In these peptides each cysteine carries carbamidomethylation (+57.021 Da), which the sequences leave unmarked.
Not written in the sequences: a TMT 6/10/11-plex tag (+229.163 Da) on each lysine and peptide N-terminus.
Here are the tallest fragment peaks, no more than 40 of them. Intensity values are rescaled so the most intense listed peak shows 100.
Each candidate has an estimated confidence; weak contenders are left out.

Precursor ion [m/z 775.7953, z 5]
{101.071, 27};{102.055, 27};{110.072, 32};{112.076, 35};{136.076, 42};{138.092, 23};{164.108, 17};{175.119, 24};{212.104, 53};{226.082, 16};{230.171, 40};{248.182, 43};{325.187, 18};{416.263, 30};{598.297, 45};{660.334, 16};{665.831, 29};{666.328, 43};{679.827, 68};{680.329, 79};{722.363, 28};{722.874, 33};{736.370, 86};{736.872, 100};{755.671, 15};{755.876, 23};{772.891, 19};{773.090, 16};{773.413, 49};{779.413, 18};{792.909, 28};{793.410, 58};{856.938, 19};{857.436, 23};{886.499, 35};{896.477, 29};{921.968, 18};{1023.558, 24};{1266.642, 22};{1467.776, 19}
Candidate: SYIDRDSEYLLQENEPNLSLDQHLLEDLQR
P(correct): 90%
PTMs: only the fixed ones
Formula: C165[13C]4H265N44[15N]O59
Monoisotopic mass: 3873.9224 Da
Error: +4.6 ppm
Intensity explained: 61%
Backbone bonds with an ion: 12 of 29
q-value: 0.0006
From protein: ATP-dependent DNA/RNA helicase DHX36 (Dhx36, Q8VHK9)
Protein positions: 154-183
Annotated peaks: 101.071 is imm. Q; 102.055 is imm. E; 110.072 is imm. H; 136.076 is imm. Y; 175.119 is y1; 230.171 is intact tag; 325.187 is int. PNL; 416.263 is y3; 598.297 is b8²⁺; 660.334 is y5; 679.827 is b9²⁺; 680.329 is b9²⁺ 13C; 736.370 is b10²⁺; 736.872 is b10²⁺ 13C; 773.413 is y6; 792.909 is b11²⁺; 856.938 is b12²⁺; 857.436 is b12²⁺ 13C; 886.499 is y7; 1023.558 is y8; 1266.642 is y10

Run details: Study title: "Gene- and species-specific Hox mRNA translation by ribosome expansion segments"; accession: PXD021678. The biological material was derived from Mus musculus. The study asks how a stem-loop in the 5' UTR of mouse Hoxa9 mRNA recruits ribosomes through rRNA expansion segment ES9S. RNA-protein complexes were pulled down with 4xS1m-aptamer fusion RNAs (Hoxa9 elements P3 and P4 in C3H/10T1/2 cell lysate; Hoxa9 IRES180 and an unrelated viral IRES in E11.5 embryo lysate) against an aptamer-only control, and quantified by TMT 6plex. Proteins were subjected to digestion with trypsin. Instrument: LTQ Orbitrap Elite; fragmentation: HCD.